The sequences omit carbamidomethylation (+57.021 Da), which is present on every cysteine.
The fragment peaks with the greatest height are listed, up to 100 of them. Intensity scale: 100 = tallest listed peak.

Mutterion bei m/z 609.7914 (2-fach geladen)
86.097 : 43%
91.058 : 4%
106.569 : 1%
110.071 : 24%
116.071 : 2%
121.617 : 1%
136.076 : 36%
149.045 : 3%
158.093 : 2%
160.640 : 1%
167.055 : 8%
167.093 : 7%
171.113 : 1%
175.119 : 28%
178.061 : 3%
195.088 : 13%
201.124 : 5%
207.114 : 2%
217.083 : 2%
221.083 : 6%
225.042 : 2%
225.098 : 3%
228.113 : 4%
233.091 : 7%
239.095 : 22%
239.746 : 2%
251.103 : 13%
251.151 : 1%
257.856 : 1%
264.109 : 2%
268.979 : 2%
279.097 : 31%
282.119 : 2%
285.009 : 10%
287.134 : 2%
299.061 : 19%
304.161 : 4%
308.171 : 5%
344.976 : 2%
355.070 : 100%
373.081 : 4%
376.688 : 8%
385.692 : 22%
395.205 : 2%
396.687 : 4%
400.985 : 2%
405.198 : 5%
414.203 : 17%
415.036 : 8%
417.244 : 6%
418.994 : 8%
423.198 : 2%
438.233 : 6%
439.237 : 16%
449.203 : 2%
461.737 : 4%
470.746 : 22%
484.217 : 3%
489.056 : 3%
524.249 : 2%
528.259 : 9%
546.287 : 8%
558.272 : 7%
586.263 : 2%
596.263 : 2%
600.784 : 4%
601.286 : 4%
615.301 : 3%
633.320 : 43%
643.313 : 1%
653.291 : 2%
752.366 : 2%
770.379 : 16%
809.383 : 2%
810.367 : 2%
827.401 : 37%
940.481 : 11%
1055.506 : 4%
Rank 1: YDIGHSEIER (confidence 99%)
Formula: C52H79N15O19 | Theoretical neutral mass: 1217.5677 Da | Backbone bonds with an ion: 9 of 9 | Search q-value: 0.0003 | Order not shown by the fragments: none
What each peak is: imm. L/I (86.097), imm. H (110.071), imm. Y (136.076), y1-NH3 (158.093), int. GH-CO (167.093), int. IG (171.113), y1 (175.119), int. GH (195.088), int. SE (217.083), int. HS (225.098), a2 (251.103), int. GHS-H2O (264.109), b2 (279.097), int. GHS (282.119), y2-NH3 (287.134), y2 (304.161), int. IGH (308.171), y6-H2O 2+ (376.688), y6 2+ (385.692), int. IGHS (395.205), y7-H2O 2+ (405.198), y7 2+ (414.203), y3 (417.244), int. DIGH (423.198), b4 (449.203), y8-H2O 2+ (461.737), y8 2+ (470.746), y9 2+ (528.259), y4 (546.287), b5 (586.263), precursor-H2O 2+ (600.784), precursor-H2O 2+ iso1 (601.286), y5 (633.320), y6-H2O (752.366), y6 (770.379), y7-H2O (809.383), y7-NH3 (810.367), y7 (827.401), y8 (940.481), y9 (1055.506)

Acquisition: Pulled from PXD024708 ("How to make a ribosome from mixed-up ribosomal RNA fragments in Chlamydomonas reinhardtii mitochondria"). This sample is of Chlamydomonas reinhardtii origin. Methanol/ammonium acetate precipitation, DTT reduction, iodoacetamide alkylation, trypsin digestion; nanoLC (C18, 160 min gradient) on Q Exactive Plus, positive mode DDA, HCD top10. The proteins had been digested by trypsin.